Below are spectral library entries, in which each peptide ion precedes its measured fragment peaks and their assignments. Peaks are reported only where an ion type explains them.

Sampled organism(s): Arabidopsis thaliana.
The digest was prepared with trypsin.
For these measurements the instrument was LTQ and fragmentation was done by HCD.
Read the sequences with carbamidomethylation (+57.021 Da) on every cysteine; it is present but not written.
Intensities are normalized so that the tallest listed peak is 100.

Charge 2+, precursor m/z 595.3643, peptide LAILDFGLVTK
120.0808 90 imm F
129.1019 16 y1-H2O
130.0862 9 y1-NH3
147.1127 20 y1
157.1333 73 a2
185.1283 100 b2
248.1601 20 y2
298.2122 39 b3
342.2004 10 internal-ILD
347.2289 18 y3
433.2067 21 internal-LDFG
517.3341 15 y5
664.4025 36 y6
779.4283 66 y7
892.5123 59 y8
1005.6011 23 y9
1076.6320 12 y10
Match probability: 0.99

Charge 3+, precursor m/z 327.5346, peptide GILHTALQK
101.0712 7 imm Q
110.0714 33 imm H
129.1021 40 y1-H2O
130.0862 18 y1-NH3
143.1177 100 a2
147.1126 26 y1
171.1126 8 b2
257.1603 5 y2-H2O
258.1438 9 y2-NH3
275.1709 6 y2
310.1514 4 internal-HTA
340.1971 17 y6-H2O^2
349.2028 25 y6^2
396.7386 12 y7-H2O^2
405.7442 10 y7^2
423.2334 7 internal-LHTA
459.2914 4 y4
560.3395 20 y5
Match probability: 0.99

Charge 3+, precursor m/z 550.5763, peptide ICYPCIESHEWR
110.0715 27 imm H
133.0428 25 imm C(cam)
136.0754 100 imm Y
175.1187 65 y1
246.1265 28 a2
274.1208 65 b2
361.1968 30 y2
558.7493 24 y8^2
607.2729 81 y9^2
714.3281 22 y5
843.3718 27 y6
956.4586 28 y7
1116.4819 18 y8
Match probability: 0.99